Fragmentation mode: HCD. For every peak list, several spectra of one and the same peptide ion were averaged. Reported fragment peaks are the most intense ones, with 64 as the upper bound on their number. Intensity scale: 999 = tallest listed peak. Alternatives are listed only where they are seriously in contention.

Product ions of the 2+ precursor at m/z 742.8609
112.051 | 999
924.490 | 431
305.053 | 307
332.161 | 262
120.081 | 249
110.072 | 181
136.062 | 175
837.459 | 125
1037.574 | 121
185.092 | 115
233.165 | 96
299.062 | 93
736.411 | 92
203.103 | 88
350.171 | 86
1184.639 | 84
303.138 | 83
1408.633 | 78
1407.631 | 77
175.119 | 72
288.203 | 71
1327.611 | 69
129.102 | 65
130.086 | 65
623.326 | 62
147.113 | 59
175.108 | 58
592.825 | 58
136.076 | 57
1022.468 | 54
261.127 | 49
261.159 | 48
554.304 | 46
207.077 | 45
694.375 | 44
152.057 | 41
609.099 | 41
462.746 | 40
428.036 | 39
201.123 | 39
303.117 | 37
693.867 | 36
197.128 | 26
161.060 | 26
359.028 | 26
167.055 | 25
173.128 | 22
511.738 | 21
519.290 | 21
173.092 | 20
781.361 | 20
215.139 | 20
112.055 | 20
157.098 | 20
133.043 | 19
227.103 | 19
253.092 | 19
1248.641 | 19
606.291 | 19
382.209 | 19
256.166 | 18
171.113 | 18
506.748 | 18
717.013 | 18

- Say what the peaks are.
  imm. H = 110.072, imm. F = 120.081, int. IS-CO = 173.128, a2 = 175.108, y1 = 175.119, b2-H2O = 185.092, int. TI-H2O = 197.128, int. IS = 201.123, b2 = 203.103, int. TI = 215.139, int. FI-CO = 233.165, int. FI = 261.159, y2 = 288.203, b3-H2O = 332.161, b3 = 350.171, y8-H3PO4^2 = 462.746, y8^2 = 511.738, y9-H3PO4^2 = 519.290, y4 = 554.304, y10-H3PO4^2 = 592.825, y5-H3PO4 = 623.326, prec-H3PO4^2 = 693.867, prec-H3PO4^2 M+1 = 694.375, y6-H3PO4 = 736.411, y7-H3PO4 = 837.459, y8-H3PO4 = 924.490, y8 = 1022.468, y9-H3PO4 = 1037.574, y10-H3PO4 = 1184.639

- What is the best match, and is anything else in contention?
  TTFISTIS(ph)HELR
Conf.: 98%